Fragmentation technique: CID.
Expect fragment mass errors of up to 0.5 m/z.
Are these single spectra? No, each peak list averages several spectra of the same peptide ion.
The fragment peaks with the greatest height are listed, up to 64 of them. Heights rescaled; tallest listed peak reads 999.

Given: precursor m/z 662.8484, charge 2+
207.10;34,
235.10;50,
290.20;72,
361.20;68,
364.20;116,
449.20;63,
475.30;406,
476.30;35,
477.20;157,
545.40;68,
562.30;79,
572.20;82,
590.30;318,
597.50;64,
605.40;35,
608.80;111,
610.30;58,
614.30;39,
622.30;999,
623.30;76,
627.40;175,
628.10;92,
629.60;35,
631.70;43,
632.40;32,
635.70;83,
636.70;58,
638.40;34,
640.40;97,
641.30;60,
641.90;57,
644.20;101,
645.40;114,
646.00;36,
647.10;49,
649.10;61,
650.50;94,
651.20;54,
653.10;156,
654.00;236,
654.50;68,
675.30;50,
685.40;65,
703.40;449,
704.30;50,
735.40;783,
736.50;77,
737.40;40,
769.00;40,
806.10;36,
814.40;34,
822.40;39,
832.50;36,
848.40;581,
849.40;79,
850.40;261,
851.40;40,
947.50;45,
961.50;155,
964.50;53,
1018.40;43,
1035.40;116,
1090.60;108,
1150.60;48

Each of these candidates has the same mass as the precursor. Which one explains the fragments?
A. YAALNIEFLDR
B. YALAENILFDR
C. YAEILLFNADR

The answer is C.

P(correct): 99%
Assigned peaks: a2 (207.10), b2 (235.10), y2 (290.20), y3 (361.20), b3 (364.20), a4 (449.20), y4 (475.30), y4 M+1 (476.30), b4 (477.20), a5 (562.30), b5-H2O (572.20), b5 (590.30), y5 (622.30), y5 M+1 (623.30), precursor-H2O²⁺ (654.00), b6-H2O (685.40), b6 (703.40), b6 M+1 (704.30), y6 (735.40), y6 M+1 (736.50), b7-H2O (832.50), y7 (848.40), y7 M+1 (849.40), b7 (850.40), b7 M+1 (851.40), b8-NH3 (947.50), y8 (961.50), b8 (964.50), b9 (1035.40), y9 (1090.60), b10 (1150.60)